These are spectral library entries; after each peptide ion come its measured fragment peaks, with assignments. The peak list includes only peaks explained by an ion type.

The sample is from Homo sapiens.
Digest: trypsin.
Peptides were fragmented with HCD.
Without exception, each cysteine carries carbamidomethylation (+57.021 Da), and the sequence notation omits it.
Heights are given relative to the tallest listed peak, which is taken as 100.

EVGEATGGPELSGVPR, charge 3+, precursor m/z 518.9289
155.081 3.5 internal GP; 175.119 5.6 y1; 187.071 21.0 internal GE
199.107 5.2 internal PE-CO; 201.123 21.6 a2; 211.107 7.8 b2-H2O
227.102 18.9 internal PE; 229.118 4.1 b2; 255.145 19.7 y2-NH3
258.108 9.4 internal GEA; 272.171 21.9 y2; 284.123 6.3 internal GPE
340.186 3.5 internal PEL; 341.145 6.6 internal GGPE; 371.239 5.5 y3
397.169 5.7 b4-H2O; 418.733 6.9 y8-H2O^2; 427.739 8.8 y8^2
428.261 53.8 y4; 515.293 100.0 y5; 569.255 5.5 b6-H2O
610.368 3.4 y6-H2O; 628.376 42.4 y6; 683.298 9.6 b8-H2O
701.308 9.4 b8; 739.407 7.2 y7-H2O; 757.418 11.1 y7
854.471 7.5 y8; 909.393 3.7 b10-H2O; 927.404 8.0 b10
968.513 6.5 y10
P(correct): 0.99

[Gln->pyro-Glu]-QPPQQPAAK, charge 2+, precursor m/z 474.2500
70.066 100.0 immonium P; 84.045 11.0 a1; 84.082 26.4 immonium K-NH3
129.103 24.0 y1-H2O; 130.086 26.6 y1-NH3; 147.113 46.8 y1
181.097 67.5 a2; 201.124 53.1 y2-NH3; 209.092 79.3 b2
218.151 7.7 y2; 226.119 39.5 internal PQ; 354.177 33.3 internal PQQ
361.697 8.8 y7-NH3^2; 370.208 70.4 y7^2; 386.240 72.4 y4
497.272 23.7 y5-NH3; 562.261 27.5 b5; 625.333 7.6 y6-NH3
739.408 33.7 y7
P(correct): 0.98

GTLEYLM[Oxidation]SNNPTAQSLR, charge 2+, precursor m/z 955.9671
175.118 9.1 y1; 243.132 5.3 internal LE; 254.150 10.3 b3-H2O
288.202 5.3 y2; 375.234 33.1 y3; 401.201 7.7 b4
406.197 7.9 internal LEY; 503.293 31.8 y4; 546.255 7.7 b5-H2O
574.329 12.2 y5; 609.287 6.7 y11-NH3^2; 772.428 100.0 y7
886.475 26.3 y8; 1000.512 22.1 y9; 1170.576 10.1 y11-CH4SO
1234.583 34.6 y11
P(correct): 0.99